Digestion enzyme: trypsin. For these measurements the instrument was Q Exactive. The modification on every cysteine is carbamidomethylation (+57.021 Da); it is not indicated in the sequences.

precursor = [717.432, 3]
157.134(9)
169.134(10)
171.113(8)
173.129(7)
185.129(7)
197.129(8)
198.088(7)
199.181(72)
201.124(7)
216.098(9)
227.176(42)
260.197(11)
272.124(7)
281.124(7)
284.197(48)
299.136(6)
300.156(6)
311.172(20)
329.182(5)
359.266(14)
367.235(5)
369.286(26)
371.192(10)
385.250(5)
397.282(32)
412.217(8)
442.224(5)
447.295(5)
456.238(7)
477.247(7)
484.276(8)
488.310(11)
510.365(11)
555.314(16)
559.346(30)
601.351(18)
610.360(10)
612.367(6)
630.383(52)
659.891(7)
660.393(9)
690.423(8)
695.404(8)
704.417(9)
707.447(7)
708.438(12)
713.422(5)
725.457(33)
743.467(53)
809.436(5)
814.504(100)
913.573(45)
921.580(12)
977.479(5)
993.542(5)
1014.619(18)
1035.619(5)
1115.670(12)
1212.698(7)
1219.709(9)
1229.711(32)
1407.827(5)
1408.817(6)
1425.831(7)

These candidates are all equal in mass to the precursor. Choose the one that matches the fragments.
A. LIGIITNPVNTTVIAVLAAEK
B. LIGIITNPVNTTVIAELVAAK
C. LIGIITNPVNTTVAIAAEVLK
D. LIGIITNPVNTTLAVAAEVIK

(C)
The number of matched b and y ions is 15 for A, 15 for B, 21 for C and 18 for D.

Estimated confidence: 0.99
Annotation:
internal AI-CO	157.134
internal PV-CO	169.134
internal IG	171.113
internal TV-CO	173.129
internal AI	185.129
internal PV	197.129
internal TN-H2O	198.088
a2	199.181
internal TV	201.124
internal TN	216.098
b2	227.176
y2	260.197
internal AAE	272.124
b3	284.197
internal AEV	300.156
internal NPV	311.172
internal ITN	329.182
y3	359.266
a4	369.286
internal AAEV	371.192
internal GIIT	385.250
b4	397.282
internal TNPV	412.217
y4	488.310
b5	510.365
y5	559.346
y6-H2O	612.367
y6	630.383
y14-H2O++	704.417
b7-H2O	707.447
y14++	713.422
b7	725.457
y7	743.467
y8	814.504
y9	913.573
b9	921.580
y10	1014.619
b10	1035.619
y11	1115.670
b12-H2O	1219.709
y12	1229.711
b14	1407.827
y14-NH3	1408.817
y14	1425.831